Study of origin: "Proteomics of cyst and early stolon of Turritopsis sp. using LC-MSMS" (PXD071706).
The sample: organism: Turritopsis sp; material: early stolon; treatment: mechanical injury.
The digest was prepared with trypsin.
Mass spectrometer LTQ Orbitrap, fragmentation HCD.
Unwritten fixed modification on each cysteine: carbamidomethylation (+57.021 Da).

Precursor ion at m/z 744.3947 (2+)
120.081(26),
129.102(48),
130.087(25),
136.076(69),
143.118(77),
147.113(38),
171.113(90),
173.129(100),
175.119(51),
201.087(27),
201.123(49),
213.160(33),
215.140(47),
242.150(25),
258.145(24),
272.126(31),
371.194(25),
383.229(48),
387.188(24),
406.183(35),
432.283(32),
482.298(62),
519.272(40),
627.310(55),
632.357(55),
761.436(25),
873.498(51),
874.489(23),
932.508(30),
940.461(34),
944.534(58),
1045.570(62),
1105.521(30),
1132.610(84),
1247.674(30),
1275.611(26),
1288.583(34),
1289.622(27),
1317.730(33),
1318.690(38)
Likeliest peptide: AVANSTAQLLLACR
Assignment confidence: 0.90
Other contenders: none
Elemental formula: C62H110N20O20S
Cleavages seen: 10 of 13
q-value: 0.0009
Order not shown by the fragments: A1-V2, Q8-L9, A12-C13
Peaks accounted for:
143.12 → a2
171.11 → b2
175.12 → y1
242.15 → b3
406.18 → y3
519.27 → y4
632.36 → y5
873.50 → y7
944.53 → y8
1045.57 → y9
1132.61 → y10